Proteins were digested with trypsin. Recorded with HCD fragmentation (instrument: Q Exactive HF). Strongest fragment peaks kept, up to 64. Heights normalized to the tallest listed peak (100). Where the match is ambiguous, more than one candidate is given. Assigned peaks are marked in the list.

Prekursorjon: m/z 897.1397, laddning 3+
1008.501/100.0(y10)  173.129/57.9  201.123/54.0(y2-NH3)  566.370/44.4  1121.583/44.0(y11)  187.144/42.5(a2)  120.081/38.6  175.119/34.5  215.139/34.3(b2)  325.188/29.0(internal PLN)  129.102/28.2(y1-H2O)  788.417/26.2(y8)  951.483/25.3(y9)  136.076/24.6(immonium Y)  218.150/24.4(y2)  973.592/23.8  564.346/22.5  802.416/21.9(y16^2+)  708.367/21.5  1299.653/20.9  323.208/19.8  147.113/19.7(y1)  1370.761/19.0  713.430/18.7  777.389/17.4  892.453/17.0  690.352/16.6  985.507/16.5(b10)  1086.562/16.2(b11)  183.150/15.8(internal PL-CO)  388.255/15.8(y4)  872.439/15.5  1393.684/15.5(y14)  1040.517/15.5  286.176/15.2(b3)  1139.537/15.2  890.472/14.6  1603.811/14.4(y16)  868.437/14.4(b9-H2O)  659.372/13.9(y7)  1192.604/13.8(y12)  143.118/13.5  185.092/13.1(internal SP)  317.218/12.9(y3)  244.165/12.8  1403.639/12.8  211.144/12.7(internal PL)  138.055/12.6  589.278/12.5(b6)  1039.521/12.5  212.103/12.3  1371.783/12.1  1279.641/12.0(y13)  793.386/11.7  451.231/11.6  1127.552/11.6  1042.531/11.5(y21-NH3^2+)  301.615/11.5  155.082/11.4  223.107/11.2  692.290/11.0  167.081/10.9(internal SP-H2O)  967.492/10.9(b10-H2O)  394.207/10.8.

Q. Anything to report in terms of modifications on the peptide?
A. No.

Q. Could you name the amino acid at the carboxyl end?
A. Lysine, i.e. K.

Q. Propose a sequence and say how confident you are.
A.
1) TLAESSPSIVTPLNSAIGYEEAAAVAK 99%